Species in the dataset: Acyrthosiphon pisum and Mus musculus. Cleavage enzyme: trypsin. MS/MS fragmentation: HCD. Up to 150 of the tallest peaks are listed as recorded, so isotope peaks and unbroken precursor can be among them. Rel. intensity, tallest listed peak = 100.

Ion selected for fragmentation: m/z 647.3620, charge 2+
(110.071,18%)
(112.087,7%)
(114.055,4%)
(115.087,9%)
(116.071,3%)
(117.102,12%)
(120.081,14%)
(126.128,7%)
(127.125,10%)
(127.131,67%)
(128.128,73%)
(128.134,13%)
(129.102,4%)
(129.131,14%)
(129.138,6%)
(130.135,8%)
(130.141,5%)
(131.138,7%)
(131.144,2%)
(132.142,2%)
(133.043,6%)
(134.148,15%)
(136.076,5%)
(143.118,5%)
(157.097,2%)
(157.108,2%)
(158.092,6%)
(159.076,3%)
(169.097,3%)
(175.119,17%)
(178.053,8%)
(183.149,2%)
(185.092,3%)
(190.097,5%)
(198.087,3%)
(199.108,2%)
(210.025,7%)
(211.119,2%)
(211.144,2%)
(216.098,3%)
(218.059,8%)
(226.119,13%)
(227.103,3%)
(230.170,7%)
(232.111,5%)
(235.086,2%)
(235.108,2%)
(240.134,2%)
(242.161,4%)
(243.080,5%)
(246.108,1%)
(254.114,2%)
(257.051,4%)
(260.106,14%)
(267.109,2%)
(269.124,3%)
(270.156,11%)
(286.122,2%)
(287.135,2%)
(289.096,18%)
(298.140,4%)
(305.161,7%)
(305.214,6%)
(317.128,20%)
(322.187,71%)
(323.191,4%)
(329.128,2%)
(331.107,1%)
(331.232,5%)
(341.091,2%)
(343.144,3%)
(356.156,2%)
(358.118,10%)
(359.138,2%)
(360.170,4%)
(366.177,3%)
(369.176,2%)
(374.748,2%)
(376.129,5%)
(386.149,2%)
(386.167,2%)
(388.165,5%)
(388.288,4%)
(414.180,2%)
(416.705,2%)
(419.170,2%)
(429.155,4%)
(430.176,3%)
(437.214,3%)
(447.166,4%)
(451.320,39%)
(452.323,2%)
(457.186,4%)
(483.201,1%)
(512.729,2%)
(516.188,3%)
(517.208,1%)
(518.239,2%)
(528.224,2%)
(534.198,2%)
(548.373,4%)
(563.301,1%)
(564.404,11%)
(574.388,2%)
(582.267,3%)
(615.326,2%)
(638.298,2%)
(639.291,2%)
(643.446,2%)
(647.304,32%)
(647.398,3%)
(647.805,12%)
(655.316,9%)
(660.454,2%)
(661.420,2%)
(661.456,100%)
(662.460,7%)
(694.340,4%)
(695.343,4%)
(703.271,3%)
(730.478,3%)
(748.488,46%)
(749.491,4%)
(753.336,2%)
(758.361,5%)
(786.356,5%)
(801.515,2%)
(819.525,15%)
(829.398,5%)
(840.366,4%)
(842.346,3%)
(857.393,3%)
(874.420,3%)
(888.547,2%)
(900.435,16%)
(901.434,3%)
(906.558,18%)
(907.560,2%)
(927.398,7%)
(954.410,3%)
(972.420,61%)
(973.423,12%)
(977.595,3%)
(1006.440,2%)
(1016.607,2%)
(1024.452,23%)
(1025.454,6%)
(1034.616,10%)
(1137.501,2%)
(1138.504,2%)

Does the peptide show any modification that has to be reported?
Yes, record carbamidomethylation on C2 and a TMTpro tag on K10.

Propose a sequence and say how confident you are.
VC(+57.02)GASASPLK(+304.21)
Reliability: 99%

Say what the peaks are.
126.13 → tag reporter
127.13 → tag reporter
127.13 → tag reporter
128.13 → tag reporter
128.13 → tag reporter
129.13 → tag reporter
129.14 → tag reporter
130.14 → tag reporter
130.14 → tag reporter
131.14 → tag reporter
131.14 → tag reporter
132.14 → tag reporter
133.04 → imm C(cam)
134.15 → tag reporter
198.09 → int(GAS-H2O)
216.10 → int(GAS)
232.11 → a(2)
246.11 → int(SAS)
260.11 → b(2)
287.14 → int(GASA)
289.10 → int(C(+57.02)GA)
305.21 → intact tag
317.13 → b(3)
360.17 → a(4)
376.13 → int(C(+57.02)GAS)
388.17 → b(4)
451.32 → y(1)
452.32 → y(1) M+1
457.19 → b(5)-H2O
528.22 → b(6)-H2O
564.40 → y(2)
643.45 → y(3)-H2O
661.46 → y(3)
662.46 → y(3) M+1
730.48 → y(4)-H2O
748.49 → y(4)
749.49 → y(4) M+1
801.52 → y(5)-H2O
819.53 → y(5)
888.55 → y(6)-H2O
906.56 → y(6)
907.56 → y(6) M+1
977.60 → y(7)
1016.61 → y(8)-H2O
1034.62 → y(8)

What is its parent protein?
Myomesin 2 (Myom2, Q14BI5, Mus musculus), residues 1230 to 1239.

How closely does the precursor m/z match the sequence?
Theoretical m/z = 647.3614, thus error = +0.9 ppm.

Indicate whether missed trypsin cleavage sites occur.
No missed cleavages.

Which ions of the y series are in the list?
y1, y2, y3, y4, y5, y6, y7 and y8.